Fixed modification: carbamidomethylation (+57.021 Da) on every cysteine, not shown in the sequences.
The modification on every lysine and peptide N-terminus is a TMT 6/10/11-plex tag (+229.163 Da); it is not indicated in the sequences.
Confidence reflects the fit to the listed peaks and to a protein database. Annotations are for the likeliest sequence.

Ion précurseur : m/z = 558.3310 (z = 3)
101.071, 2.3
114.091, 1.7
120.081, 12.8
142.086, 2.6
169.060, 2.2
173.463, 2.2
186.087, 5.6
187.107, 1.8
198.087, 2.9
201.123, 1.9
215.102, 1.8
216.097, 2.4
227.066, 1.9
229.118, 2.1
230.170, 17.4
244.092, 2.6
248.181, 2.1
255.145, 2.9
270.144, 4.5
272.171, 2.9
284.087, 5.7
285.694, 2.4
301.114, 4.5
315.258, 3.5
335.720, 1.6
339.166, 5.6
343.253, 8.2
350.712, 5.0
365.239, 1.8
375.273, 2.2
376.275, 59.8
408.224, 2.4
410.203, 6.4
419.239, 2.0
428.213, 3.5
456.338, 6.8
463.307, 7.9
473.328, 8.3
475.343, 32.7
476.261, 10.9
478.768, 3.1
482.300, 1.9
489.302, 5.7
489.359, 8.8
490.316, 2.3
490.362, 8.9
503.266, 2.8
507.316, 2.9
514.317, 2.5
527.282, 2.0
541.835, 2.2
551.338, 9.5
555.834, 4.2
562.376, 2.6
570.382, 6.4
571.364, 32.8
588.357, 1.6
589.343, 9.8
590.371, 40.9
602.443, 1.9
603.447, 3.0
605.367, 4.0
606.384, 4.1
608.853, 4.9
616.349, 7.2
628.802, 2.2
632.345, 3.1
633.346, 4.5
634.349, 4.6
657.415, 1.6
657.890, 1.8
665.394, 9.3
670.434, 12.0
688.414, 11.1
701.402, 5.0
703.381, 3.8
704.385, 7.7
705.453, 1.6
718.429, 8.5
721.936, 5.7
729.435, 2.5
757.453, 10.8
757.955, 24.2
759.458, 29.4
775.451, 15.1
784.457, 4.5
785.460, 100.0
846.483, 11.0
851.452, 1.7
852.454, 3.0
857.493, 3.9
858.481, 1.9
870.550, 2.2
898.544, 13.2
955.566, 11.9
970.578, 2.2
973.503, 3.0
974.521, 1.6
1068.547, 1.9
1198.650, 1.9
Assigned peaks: 101.071 Q immonium; 186.087 int. GQ; 187.107 int. DV-CO; 201.123 int. LD-CO; 215.102 int. DV; 216.097 int. QD-CO; 229.118 int. LD; 230.170 cleaved tag; 244.092 int. QD; 301.114 int. GQD; 315.258 a1; 343.253 b1; 350.712 y4-H2O^2; 376.275 y1; 456.338 b2; 475.343 y2; 571.364 b3; 590.371 y3; 670.434 b4; 701.402 y4-NH3; 718.429 y4; 775.451 y5; 785.460 b5; 870.550 a6; 898.544 b6; 955.566 b7; 1198.650 b9
Hits: {"LLDVDLGQDVK": 0.99}
PTMs: only the fixed ones; Molecular formula: C69[13C]8H131N15[15N]2O23; Precursor error: -6.0 ppm; Intensity explained: 53%; Bond coverage: 10 of 10; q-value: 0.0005; From protein: Threonylcarbamoyl-AMP synthase (CTHT_0057130, G0SCG4); Position in protein: 410-420; Organism: Chaetomium thermophilum; Order not fixed by the main ion series: none
Probable co-eluting peptide: TVQVEALVVMK, charge 3, m/z 559.01; its peaks: 507.316 y2; 606.384 y3; 657.415 b4; 705.453 y4; 857.493 b6; 970.578 b7

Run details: The sample material stems from Thermochaetoides thermophila. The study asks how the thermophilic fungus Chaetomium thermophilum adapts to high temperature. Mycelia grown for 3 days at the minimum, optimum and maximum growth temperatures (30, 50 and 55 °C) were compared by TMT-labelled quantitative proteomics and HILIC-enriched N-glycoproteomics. The digest was prepared with trypsin. Peptides were fragmented with HCD and the spectra were recorded on Q Exactive Plus.